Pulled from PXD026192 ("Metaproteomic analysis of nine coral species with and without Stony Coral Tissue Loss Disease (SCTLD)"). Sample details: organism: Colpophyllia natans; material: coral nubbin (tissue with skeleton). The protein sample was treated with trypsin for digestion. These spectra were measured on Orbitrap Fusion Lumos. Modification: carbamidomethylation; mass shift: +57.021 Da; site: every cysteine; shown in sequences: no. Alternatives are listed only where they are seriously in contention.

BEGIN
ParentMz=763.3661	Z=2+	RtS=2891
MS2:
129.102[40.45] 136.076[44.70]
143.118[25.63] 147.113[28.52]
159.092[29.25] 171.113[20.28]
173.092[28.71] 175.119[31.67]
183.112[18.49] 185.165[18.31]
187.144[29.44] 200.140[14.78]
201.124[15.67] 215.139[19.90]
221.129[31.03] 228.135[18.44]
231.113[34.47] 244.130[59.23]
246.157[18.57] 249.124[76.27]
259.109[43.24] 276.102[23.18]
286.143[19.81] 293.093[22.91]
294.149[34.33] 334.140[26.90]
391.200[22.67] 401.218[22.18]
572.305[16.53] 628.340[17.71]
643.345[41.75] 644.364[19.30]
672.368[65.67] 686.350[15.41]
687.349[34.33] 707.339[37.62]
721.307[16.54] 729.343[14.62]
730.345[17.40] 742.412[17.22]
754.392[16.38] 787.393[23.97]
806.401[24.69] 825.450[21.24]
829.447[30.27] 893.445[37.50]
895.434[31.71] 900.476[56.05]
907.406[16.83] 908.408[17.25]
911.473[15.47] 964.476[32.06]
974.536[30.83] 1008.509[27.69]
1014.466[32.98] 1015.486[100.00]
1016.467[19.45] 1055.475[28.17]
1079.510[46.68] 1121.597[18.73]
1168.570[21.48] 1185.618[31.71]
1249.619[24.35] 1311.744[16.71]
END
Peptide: EFGLDASVADNIM(ox)K (confidence 99%)
Elemental formula: C65H104N16O24S
Calculated mass: 1524.7130 Da
Precursor error: +3.0 ppm
Intensity explained: 36%
Measured neutral mass: 1524.718 Da
Residues the ladder does not order: E1-F2, A9-I12
Fragment annotation: 147.113 = y1 +K, 294.149 = y2 +M(ox), 707.339 = y6, 806.401 = y7 +V, 893.445 = y8 +S, 964.476 = y9 +A, 1079.510 = y10 +D, 1249.619 = y12 +GL, 334.140 = b3 +EFG, 129.102 = y1-18, 572.305 = y5-64, 643.345 = y6-64, 742.412 = y7-64, 829.447 = y8-64, 900.476 = y9-64, 1185.618 = y12-64, 259.109 = b2-18, 249.124 = a2, 286.143 = internal-GLD